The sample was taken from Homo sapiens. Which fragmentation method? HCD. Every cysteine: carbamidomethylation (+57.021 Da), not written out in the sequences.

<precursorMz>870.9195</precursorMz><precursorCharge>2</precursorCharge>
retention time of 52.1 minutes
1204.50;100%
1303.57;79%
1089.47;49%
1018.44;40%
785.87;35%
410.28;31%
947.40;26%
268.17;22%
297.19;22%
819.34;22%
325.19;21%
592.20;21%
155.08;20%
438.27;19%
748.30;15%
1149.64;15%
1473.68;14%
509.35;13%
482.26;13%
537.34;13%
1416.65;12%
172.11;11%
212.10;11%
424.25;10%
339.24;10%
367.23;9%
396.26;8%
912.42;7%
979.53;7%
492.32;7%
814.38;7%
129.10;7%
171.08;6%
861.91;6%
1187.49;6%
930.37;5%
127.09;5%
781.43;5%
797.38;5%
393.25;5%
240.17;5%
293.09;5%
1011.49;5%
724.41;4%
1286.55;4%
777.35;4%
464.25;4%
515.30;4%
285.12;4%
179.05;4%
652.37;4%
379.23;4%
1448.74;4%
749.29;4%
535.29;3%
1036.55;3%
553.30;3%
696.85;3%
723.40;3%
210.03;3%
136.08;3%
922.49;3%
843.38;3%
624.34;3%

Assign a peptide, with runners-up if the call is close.
1. LGPGLVDAAQARPSDNC, confident, 99%

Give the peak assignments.
y11 1204.50, y12 1303.57, y10 1089.47, y9 1018.44, y15^2+ 785.87, a5 410.28, y8 947.40, b3 268.17, a4 297.19, y7 819.34, b4 325.19, y5 592.20, internal GP 155.08, b5 438.27, y6 748.30, b12 1149.64, y14 1473.68, a6 509.35, internal PGLVD 482.26, b6 537.34, y13 1416.65, internal GPG 212.10, internal PGLV 367.23, y16^2+ 814.38, precursor-H2O^2+ 861.91, y8-NH3 930.37, internal GP-CO 127.09, a3 240.17, y2 293.09, y12-NH3 1286.55, y15-NH3^2+ 777.35, y1 179.05, b7 652.37, b15 1448.74, internal PGLVDA 553.30, b8 723.40, b10 922.49

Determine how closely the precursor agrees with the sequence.
The calculated m/z equals 870.9203; accordingly, the error equals -0.9 ppm.

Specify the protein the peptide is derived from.
Amine oxidase [copper-containing] 3 (AOC3, Q16853), residues 79 to 95.

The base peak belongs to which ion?
The ion observed at m/z 1204.50 is y11. It represents the last 11 residues (DAAQARPSDNC), charge 1+.

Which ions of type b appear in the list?
b3, b4, b5, b6, b7, b8, b10, b12 and b15.